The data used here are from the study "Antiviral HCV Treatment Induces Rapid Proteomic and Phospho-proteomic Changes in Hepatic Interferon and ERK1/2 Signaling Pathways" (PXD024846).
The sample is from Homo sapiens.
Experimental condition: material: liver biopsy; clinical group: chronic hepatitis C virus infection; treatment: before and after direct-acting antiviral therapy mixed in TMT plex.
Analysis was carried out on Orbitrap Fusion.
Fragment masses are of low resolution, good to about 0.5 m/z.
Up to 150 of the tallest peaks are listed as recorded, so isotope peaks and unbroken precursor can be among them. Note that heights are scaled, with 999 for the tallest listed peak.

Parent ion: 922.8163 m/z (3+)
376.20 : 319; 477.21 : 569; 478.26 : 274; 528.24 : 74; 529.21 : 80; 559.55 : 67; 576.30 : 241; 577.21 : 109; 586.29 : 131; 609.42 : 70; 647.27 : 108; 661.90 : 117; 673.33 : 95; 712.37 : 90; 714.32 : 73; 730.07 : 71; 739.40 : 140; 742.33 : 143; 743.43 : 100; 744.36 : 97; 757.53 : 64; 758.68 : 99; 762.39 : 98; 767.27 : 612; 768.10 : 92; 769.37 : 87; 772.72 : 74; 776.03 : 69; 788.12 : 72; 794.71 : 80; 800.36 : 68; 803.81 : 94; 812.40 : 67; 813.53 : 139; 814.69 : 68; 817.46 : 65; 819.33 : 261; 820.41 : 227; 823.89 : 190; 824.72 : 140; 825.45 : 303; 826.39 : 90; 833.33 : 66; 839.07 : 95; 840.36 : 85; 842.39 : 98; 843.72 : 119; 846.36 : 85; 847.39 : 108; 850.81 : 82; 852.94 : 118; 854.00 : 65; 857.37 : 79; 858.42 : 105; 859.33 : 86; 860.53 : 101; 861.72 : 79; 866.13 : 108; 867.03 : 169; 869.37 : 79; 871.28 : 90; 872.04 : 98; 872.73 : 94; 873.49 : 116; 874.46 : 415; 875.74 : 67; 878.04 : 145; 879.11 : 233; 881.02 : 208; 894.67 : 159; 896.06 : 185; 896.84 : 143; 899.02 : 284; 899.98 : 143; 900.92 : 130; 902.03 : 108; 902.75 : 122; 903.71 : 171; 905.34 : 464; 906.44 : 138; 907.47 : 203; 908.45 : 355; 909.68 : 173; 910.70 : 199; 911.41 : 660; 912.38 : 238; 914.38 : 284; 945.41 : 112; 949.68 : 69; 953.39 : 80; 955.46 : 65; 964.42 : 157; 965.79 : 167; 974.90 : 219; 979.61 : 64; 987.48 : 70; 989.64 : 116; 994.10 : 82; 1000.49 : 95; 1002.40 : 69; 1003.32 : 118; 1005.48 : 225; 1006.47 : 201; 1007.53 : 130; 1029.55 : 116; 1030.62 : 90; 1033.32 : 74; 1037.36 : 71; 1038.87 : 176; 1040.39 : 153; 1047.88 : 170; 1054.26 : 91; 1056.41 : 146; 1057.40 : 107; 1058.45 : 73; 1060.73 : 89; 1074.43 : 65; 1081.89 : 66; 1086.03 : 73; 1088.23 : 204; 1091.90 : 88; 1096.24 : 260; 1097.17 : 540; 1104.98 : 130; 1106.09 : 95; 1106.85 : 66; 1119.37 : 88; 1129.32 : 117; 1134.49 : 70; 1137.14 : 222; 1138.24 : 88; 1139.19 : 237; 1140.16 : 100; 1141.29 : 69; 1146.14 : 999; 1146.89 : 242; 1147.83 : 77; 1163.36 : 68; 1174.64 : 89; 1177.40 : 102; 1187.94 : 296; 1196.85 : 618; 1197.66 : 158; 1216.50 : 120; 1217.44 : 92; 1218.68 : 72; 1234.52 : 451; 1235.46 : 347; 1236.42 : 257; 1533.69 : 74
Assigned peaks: 376.20 = y1 +K[+229.1629] | 477.21 = y2 +T | 576.30 = y3 +V | 647.27 = y4 +A | 762.39 = y5 +D | 819.33 = y6 +G | 1005.48 = y8 +GE | 661.90 = y11^2 +GFL | 767.27 = y13^2 +PL | 867.03 = y15^2 +SL | 586.29 = b3 +[+229.1629]-DLQ | 673.33 = b4 +S | 840.36 = b5 +S[+79.9663] | 1234.52 = b9 | 1060.73 = b18^2 | 987.48 = y8-H2O | 1216.50 = b9-H2O | 776.03 = b13-H3PO4^2 | 742.33 = b5-H3PO4 or b12-H2O^2 | 577.21 = y3 isotope | 1217.44 = b9-H2O isotope | 1235.46 = b9 isotope
Sequence: [+229.1629]-DLQSS[+79.9663]PPSLPLGFLGEGDAVTK[+229.1629]
ID confidence: fair, 80%
Other candidates: [+229.1629]-DLQSSPPS[+79.9663]LPLGFLGEGDAVTK[+229.1629] (speculative, 10%); [+229.1629]-DLQS[+79.9663]SPPSLPLGFLGEGDAVTK[+229.1629] (speculative, 10%)
The site of the modification is ambiguous.
Protein match: Transcription factor SOX-13 (SOX13, Q9UN79)
Species: Homo sapiens